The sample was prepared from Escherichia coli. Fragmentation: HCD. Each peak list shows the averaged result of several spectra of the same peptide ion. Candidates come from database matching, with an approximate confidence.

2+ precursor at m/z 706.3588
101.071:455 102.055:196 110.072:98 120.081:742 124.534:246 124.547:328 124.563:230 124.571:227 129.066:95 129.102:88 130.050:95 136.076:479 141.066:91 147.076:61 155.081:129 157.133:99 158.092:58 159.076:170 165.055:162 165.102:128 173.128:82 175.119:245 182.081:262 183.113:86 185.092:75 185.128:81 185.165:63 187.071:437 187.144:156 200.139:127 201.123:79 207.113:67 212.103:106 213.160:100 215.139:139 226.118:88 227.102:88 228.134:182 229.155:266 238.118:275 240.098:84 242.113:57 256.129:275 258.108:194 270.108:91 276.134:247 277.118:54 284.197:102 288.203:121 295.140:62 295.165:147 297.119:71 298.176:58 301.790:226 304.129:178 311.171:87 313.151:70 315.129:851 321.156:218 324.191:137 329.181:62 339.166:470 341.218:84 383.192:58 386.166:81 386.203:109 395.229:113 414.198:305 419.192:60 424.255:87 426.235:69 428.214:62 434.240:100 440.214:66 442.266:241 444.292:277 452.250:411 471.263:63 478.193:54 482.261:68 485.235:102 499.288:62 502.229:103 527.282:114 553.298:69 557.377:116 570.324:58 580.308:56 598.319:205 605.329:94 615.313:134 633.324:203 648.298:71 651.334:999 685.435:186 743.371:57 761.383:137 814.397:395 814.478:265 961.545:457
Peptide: GEQVLAYPGTTLY
How sure: 99%
Alternatives: none
PTMs: none; Elemental formula: C65H98N14O21; Backbone bonds with an ion: 8 of 12; Protein's organism: Escherichia coli
Fragment ions: y1 +Y 182.081, y2 +L 295.165, y6 651.334, y7 +Y 814.397, b2 +GE 187.071, b3 +Q 315.129, b4 +V 414.198, b5 +L 527.282, b6 +A 598.319, b7 +Y 761.383, y6-H2O 633.324, b3-H2O 297.119, b6-H2O 580.308, b7-H2O 743.371, a2 159.076, a4 386.203, a5 499.288, a6 570.324, internal PGT-H2O 238.118, internal PGT 256.129, internal VLA 284.197, internal QVL 341.218, internal YPGT 419.192, Imm-Q 101.071, Imm-E 102.055, Imm-Y 136.076